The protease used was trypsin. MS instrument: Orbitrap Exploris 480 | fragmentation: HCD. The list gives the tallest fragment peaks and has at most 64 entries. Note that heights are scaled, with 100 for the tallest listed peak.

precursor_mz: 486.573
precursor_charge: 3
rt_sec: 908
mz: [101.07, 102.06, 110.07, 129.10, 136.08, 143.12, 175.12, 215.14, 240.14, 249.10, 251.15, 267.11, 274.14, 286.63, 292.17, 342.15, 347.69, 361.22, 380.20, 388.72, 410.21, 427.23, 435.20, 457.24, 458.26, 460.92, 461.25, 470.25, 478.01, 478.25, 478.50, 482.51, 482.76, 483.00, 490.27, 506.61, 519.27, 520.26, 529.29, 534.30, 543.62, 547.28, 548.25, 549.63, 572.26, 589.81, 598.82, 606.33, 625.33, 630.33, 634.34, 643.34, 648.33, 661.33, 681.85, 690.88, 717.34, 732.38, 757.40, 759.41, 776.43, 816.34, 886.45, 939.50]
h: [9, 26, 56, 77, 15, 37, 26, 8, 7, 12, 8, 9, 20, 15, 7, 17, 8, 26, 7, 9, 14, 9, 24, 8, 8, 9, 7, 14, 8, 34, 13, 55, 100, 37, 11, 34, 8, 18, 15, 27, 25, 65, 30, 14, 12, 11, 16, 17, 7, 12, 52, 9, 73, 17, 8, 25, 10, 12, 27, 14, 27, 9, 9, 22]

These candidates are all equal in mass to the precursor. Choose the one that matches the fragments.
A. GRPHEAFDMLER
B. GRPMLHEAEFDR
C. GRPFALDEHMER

Pick C, GRPFALDEHMER. Matches among the b and y ions: 2 for A, 1 for B and 9 for C.

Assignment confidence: very strong, 99%
Peak labels: {"110.07": "imm(H)", "757.40": "b7", "175.12": "y1", "102.06": "imm(E)", "435.20": "y3", "342.15": "y5-H2O(2+)", "286.63": "y4(2+)", "529.29": "b5", "572.26": "y4", "816.34": "y6", "886.45": "b8", "458.26": "b4"}
Likely interfering peptide: QGLEHLAEKYKTGESVR (4+), giving y3 361.22, y4 490.27, y6 648.33, y7 776.43, y8 939.50